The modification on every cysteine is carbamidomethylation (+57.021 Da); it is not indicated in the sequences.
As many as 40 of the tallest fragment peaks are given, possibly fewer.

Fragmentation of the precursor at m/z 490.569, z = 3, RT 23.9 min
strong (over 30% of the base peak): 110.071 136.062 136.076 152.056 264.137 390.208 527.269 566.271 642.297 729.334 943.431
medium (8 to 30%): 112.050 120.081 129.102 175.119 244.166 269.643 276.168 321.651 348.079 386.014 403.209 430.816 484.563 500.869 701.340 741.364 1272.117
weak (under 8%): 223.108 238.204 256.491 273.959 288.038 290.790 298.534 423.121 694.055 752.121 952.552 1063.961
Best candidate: (ac)-GRFYYVDHNTR - high, 99%
Formula: C66H92N20O19 | Bonds covered: 8 of 10 | Protein: NEDD4-like E3 ubiquitin-protein ligase WWP2 (WWP2, O00308) | Taxon: Homo sapiens | Neutral mass: 1468.685 Da | Residues whose order the peaks leave open: G1-F3
Ions assigned:
136.076,imm. Y
642.297,y5
729.334,b5
566.271,b4
110.071,imm. H
527.269,y4
390.208,y3
264.137,y4 2+
943.431,b7
701.340,a5
484.563,prec-H2O 3+
741.364,y6
175.119,y1
321.651,y5 2+
403.209,b3
276.168,y2
120.081,imm. F

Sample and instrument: The origin of the sample is Homo sapiens. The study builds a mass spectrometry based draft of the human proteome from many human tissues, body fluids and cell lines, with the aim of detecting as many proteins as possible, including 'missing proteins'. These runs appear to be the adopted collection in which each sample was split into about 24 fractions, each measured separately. Cleaved with trypsin. MS/MS fragmentation: HCD.